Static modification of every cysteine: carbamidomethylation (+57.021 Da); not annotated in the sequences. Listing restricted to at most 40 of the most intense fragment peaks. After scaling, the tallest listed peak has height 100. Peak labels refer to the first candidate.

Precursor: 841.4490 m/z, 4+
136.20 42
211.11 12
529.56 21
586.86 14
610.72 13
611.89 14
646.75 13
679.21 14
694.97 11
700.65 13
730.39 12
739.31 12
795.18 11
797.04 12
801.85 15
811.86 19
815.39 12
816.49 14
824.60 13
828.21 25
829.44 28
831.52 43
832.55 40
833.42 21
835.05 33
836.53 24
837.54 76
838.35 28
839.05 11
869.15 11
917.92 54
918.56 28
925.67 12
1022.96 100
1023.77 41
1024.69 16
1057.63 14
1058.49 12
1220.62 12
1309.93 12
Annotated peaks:
1309.93  y11
869.15  y15^2
917.92  y16^2
1022.96  y18^2
829.44  b8
1057.63  b10
529.56  b10^2
1220.62  b11
610.72  b11^2
136.20  imm. Y
Likeliest peptide: NGDKLATELDYVPLPDNVVGLIHEEWKGIK
Confidence in the match: strong, 90%
Also possible: none found
Modifications: none
Formula: C153H240N38O47
Calculated monoisotopic mass: 3361.7558 Da
Precursor mass error: +3.3 ppm
Matched intensity: 33%
Neutral mass: 3361.767 Da

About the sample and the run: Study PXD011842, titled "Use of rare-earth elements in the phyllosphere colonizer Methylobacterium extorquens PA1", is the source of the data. Derived from Methylorubrum extorquens PA1. Conditions of this sample: strain: PA1; material: bacterial cells; setting: in planta (Arabidopsis thaliana phyllosphere). Peptides were produced with trypsin as the protease. Spectra were recorded on Orbitrap Fusion using HCD fragmentation. The fragment scans are low resolution (about ±0.5 m/z).